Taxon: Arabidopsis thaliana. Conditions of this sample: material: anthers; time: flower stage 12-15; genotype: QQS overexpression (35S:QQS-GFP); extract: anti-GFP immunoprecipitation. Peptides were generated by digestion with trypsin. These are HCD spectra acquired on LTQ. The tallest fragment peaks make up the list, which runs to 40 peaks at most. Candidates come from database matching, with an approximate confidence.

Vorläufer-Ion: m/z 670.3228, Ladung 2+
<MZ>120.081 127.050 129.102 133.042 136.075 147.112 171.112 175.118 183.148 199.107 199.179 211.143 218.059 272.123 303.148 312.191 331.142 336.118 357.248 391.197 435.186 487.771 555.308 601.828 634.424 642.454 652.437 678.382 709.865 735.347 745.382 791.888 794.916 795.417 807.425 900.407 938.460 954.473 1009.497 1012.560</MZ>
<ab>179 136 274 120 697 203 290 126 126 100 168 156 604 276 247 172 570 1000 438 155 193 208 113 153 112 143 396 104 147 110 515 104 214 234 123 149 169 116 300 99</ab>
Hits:
1. C[+57.0215]GIAMEASYPIK (0.95)
PTMs: carbamidomethylation on C1 | Elemental formula: C58H94N14O18S2 | Theoretical neutral mass: 1338.6312 Da | Precursor mass error: -0.1 ppm | Share of listed intensity explained: 40% | Cleavages seen: 7 of 11 | Residues the ladder does not order: C1-G2, A7-Y9, P10-I11
Peak identities:
mz,ion
147.112,y1
357.248,y3
678.382,y6
807.425,y7
938.460,y8
1009.497,y9
218.059,b2
331.142,b3
129.102,y1-H2O
133.042,a1
303.148,a3
136.075,immonium Y